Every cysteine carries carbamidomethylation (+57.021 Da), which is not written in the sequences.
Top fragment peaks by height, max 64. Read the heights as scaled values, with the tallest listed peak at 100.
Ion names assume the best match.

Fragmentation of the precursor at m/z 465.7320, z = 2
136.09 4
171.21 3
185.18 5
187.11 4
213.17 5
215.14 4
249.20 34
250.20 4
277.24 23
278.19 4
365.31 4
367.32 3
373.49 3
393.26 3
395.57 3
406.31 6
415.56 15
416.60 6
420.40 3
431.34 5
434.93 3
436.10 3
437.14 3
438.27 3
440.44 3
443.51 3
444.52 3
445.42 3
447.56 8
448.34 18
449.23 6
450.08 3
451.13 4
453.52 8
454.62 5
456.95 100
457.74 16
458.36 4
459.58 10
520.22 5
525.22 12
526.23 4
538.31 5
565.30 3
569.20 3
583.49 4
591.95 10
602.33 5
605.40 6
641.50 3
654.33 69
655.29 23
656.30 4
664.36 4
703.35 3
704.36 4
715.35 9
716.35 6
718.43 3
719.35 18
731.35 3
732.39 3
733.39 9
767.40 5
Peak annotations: 525.22 is y4; 654.33 is y5 +E; 277.24 is b2 +YL; 406.31 is b3 +E; 569.20 is b4 +Y; 249.20 is a2; 456.95 is prec-18^2; 526.23 is y4 iso1; 655.29 is y5 iso1
Leading candidate: YLEYTNK (strong)
PTMs: none
Calculated mass: 929.4494 Da
Precursor error: -0.0 ppm
Intensity explained: 48%
Bond coverage: 3 of 6
Observed mass: 929.449 Da
Residues the ladder does not order: Y1-L2, T5-K7

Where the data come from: Sample: Magallana gigas. Recorded for this sample: material: gill mitochondria; extract: phosphoprotein-enriched mitochondrial proteins. The proteins were cleaved with trypsin. Low-resolution MS/MS; allow 0.5 m/z on fragment masses.